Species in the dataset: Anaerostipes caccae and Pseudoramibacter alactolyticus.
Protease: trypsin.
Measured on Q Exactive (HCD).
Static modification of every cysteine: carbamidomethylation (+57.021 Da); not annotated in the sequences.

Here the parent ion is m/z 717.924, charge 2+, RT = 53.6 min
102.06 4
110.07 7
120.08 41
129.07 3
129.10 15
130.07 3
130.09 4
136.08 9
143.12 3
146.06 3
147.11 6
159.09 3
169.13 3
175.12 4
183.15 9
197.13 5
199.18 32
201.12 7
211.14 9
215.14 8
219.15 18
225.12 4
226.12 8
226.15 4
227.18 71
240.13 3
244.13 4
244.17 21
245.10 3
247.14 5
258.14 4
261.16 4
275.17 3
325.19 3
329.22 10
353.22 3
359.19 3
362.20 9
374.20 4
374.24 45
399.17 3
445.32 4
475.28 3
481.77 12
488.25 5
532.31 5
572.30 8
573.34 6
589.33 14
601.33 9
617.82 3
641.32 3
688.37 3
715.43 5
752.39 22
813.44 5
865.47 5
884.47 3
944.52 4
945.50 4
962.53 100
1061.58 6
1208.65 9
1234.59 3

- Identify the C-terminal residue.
  K (lysine).

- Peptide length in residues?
  Number of residues: 13.

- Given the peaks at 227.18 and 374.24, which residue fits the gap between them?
  It works out to 147.06, which fits phenylalanine (F) (residue mass 147.07).

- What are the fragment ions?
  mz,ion
147.11,y1 +K
275.17,y2 +Q
362.20,y3 +S
475.28,y4 +I
532.31,y5 +G
589.33,y6 +G
752.39,y7 +Y
865.47,y8 +L
962.53,y9 +P
481.77,y9^2+
227.18,b2 +LL
374.24,b3 +F
129.10,y1-H2O
130.09,y1-NH3
258.14,y2-NH3
572.30,y6-NH3
944.52,y9-H2O
945.50,y9-NH3
199.18,a2
169.13,internal VP-CO
183.15,internal PL-CO
197.13,internal VP
201.12,internal IS
211.14,internal PL
219.15,internal FV-CO
247.14,internal FV
261.16,internal LF
488.25,internal PLYGG
601.33,internal PLYGGI
120.08,Imm-F
136.08,Imm-Y

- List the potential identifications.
  - LLFVPLYGGISQK (prob. 99%)

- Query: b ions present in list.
  b2 and b3.

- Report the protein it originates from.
  Sugar-binding domain protein (ANACAC_02595, B0MG85, Anaerostipes caccae), residues 140 to 152.

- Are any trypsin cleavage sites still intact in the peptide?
  No missed sites.